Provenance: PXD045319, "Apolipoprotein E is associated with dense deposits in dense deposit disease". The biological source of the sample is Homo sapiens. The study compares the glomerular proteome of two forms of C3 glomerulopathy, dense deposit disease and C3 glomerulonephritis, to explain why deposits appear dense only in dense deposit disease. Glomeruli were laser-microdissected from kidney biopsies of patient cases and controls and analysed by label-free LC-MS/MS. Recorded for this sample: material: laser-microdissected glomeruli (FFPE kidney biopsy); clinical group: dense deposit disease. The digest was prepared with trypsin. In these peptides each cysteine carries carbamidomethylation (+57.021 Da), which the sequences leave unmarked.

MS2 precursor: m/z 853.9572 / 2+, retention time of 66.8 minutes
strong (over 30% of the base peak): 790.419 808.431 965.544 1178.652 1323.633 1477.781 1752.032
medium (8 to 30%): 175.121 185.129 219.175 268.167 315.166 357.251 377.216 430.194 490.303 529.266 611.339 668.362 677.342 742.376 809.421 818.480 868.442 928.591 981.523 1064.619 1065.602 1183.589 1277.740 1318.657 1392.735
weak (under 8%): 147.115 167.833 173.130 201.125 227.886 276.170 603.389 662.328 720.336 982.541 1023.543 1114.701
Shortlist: {"K(+27.99)GTDVNVFNTILTTR": 0.85, "another sequence or form": 0.15}
Formula: C74H123N21O25
Calculated mass: 1705.8999 Da
Precursor error: -0.0 ppm
Bond coverage: 11 of 14
From protein: Annexin A1 (ANXA1, P04083)
Location: 214-228
Protein's organism: Homo sapiens
Annotated peaks: 965.544 = y8, 1178.652 = y10, 742.376 = b7, 1064.619 = y9, 430.194 = b4, 818.480 = y7, 490.303 = y4, 175.121 = y1, 377.216 = y3, 1392.735 = y12, 529.266 = b5, 1277.740 = y11, 315.166 = b3, 603.389 = y5, 276.170 = y2